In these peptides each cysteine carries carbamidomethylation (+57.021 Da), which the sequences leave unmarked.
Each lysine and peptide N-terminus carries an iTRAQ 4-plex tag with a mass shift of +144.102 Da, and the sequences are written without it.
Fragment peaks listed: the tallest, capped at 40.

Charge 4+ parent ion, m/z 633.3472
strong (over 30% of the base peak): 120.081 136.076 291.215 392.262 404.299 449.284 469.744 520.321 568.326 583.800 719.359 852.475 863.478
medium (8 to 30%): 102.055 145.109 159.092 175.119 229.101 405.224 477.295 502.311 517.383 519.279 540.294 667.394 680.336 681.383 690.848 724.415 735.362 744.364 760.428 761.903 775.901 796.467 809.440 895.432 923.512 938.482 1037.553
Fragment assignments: 102.055 (imm(E)); 136.076 (imm(Y)); 145.109 (intact tag); 291.215 (y1); 392.262 (y2); 405.224 (b6 2+); 449.284 (y3); 469.744 (b7 2+); 502.311 (y4-H2O); 519.279 (b8 2+); 520.321 (y4); 583.800 (b9 2+); 681.383 (b5); 690.848 (b11 2+); 719.359 (b12 2+); 775.901 (b13 2+); 796.467 (y6); 809.440 (b6); 852.475 (y15-H2O 2+); 938.482 (b7); 1037.553 (b8)
Peptide candidates:
* HTLGQQEVEVDGLIAYIAGTK - 99%
Theoretical neutral mass: 2529.3682 Da | Error: -3.4 ppm | Protein: N-acetylglucosamine-6-phosphate deacetylase (Amdhd2, Q8JZV7) | Residues whose order the peaks leave open: H1-Q5, V10-D11, I14-A15, Y16-I17

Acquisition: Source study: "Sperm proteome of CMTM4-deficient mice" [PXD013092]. The sample originates from Mus musculus. Sample details: material: sperm; itraq mix: Cmtm4 knockout and wild type. The digest was prepared with trypsin. Instrument of acquisition: Q Exactive.